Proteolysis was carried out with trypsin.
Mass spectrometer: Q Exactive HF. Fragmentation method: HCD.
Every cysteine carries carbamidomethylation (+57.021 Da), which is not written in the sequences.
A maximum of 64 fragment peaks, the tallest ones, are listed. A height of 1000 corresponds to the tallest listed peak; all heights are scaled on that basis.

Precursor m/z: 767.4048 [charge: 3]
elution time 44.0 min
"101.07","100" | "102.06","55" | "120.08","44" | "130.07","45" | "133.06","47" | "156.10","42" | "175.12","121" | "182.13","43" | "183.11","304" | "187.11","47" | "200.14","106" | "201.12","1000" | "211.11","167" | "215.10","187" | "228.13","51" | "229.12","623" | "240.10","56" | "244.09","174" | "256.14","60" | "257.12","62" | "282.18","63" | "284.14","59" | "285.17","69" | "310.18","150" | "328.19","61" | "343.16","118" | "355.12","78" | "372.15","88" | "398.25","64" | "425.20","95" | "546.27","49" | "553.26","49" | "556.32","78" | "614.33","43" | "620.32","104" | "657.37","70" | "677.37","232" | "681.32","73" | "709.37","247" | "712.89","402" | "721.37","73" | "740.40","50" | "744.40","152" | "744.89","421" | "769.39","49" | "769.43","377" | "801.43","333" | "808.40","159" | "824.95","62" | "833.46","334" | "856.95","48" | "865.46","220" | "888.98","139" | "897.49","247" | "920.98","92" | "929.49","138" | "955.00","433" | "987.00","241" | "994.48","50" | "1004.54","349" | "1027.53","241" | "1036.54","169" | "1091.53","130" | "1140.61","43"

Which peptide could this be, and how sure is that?
* Q[+0.9840]VVDQQLAGRLPWSTGLQM[+15.9949]R (0.99)

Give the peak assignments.
immonium Q at 101.07, a1+ at 102.06, y1+ at 175.12, int. VD-CO at 187.11, a2+ at 201.12, b2-H2O+ at 211.11, int. VD at 215.10, b2+ at 229.12, int. DQ at 244.09, int. PW-CO at 256.14, int. QQ at 257.12, int. PW at 284.14, int. AGR at 285.17, b3-H2O+ at 310.18, b3+ at 328.19, int. VDQ at 343.16, int. DQQ at 372.15, int. LAGR at 398.25, b4-H2O+ at 425.20, y9++ at 546.27, b5-H2O+ at 553.26, y5-CH4SO+ at 556.32, y5+ at 620.32, y6-CH4SO+ at 657.37, y12-CH4SO++ at 677.37, b6-H2O+ at 681.32, y12++ at 709.37, y13-CH4SO++ at 712.89, y6+ at 721.37, y7-CH4SO+ at 744.40, y13++ at 744.89, y14-CH4SO++ at 769.43, y14++ at 801.43, y7+ at 808.40, y15-CH4SO++ at 833.46, y15-NH3++ at 856.95, y15++ at 865.46, y16-CH4SO++ at 897.49, y16-NH3++ at 920.98, y16++ at 929.49, y17-CH4SO++ at 955.00, y17++ at 987.00, y8+ at 994.48, y18-CH4SO++ at 1004.54, y18-H2O++ at 1027.53, y18++ at 1036.54, y9+ at 1091.53, y10-CH4SO+ at 1140.61

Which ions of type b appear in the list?
b2 and b3.

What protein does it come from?
Glutenin, high molecular weight subunit DY10 (GLU-D1-2B, P10387, Triticum aestivum), residues 45 to 64; the same sequence is also encoded elsewhere (other genes: 34).

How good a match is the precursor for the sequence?
Against the calculated m/z of 767.3987, the error is +7.9 ppm.

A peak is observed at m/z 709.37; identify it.
That peak, m/z 709.37, is y12++: the last 12 residues (GRLPWSTGLQMR), charge 2+.